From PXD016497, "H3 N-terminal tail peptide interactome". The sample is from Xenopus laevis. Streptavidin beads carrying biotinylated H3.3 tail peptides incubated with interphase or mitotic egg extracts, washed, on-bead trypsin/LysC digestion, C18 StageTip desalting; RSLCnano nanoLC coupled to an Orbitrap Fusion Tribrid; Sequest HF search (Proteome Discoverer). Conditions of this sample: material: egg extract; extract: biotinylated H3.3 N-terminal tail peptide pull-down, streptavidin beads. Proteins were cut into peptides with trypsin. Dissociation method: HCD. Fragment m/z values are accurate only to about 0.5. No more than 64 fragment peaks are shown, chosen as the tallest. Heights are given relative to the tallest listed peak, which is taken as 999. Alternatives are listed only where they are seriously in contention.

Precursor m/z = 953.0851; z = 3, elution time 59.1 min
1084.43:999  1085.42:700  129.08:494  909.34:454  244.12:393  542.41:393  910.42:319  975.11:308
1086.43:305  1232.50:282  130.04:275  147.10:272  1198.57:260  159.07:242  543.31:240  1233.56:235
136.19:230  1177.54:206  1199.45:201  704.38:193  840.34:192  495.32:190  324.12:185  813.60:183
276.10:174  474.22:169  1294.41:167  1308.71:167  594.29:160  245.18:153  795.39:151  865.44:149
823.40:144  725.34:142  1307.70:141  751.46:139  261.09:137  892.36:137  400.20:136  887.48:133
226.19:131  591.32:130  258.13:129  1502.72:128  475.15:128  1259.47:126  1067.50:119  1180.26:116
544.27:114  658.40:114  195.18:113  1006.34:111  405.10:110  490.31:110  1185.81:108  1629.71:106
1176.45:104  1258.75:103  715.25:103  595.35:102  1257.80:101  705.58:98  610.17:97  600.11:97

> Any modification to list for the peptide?
Nope.

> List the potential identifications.
1) TSQQNVHNPPEPSGWNPFDDDNFSK - secure

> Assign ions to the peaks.
147.10 is y1 +K, 495.32 is y4 +NFS, 610.17 is y5 +D, 725.34 is y6 +D, 840.34 is y7 +D, 1084.43 is y9 +PF, 1198.57 is y10 +N, 813.60 is y14 2+, 975.11 is y17 2+ +PPE, 658.40 is b6, 795.39 is b7 +H, 909.34 is b8 +N, 1006.34 is b9 +P, 1232.50 is b11 +PE, 887.48 is b16 2+, 129.08 is y1-H2O, 892.36 is b8-NH3, 159.07 is immonium W, 910.42 is b8 13C, 1085.42 is y9 13C, 1199.45 is y10 13C, 1233.56 is b11 13C

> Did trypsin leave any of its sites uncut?
It has none.

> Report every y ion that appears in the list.
y1, y4, y5, y6, y7, y9, y10, y14 and y17.

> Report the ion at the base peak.
The m/z 1084.43 peak is y9, meaning the last 9 residues (PFDDDNFSK), charge 1+.

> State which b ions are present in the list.
b6, b7, b8, b9, b11 and b16.